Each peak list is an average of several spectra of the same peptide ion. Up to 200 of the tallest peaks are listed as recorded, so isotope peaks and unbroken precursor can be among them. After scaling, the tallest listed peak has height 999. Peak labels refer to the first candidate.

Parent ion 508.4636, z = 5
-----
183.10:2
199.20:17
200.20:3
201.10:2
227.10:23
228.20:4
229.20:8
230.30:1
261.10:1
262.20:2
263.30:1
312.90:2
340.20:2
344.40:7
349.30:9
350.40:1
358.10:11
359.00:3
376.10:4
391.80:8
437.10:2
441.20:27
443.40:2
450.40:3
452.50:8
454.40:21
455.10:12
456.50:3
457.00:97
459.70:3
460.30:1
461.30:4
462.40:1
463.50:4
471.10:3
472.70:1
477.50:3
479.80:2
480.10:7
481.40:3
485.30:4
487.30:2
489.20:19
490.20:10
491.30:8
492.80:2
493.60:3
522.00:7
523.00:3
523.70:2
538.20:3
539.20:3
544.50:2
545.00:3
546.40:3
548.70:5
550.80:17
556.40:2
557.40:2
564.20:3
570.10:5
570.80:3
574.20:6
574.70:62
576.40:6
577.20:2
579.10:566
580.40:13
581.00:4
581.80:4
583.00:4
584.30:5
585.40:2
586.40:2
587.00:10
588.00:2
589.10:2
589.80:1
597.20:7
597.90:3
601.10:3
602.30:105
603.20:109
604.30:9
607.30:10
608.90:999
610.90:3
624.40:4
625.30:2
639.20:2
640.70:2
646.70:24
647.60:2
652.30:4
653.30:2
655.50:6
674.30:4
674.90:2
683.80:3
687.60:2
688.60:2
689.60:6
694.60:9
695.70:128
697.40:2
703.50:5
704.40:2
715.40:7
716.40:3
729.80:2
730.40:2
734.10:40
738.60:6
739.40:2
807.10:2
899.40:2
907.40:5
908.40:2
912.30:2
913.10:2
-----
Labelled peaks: 227.10 b2, 454.40 y7 2+, 602.30 b5, 608.90 y15 3+, 646.70 y16 3+, 695.70 y17 3+
Candidates, best first:
- LIIDFIPNHTSDKHPWFQSSR, 90%
Mods: none; Calculated monoisotopic mass: 2537.2815 Da; Intensity explained: 49%; Cleavages seen: 5 of 20; From protein: Amino acid transporter heavy chain SLC3A1 (Slc3a1, Q64319)

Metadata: Source organism: Rattus norvegicus. Fragmentation type: CID. Fragment m/z values are accurate only to about 0.5.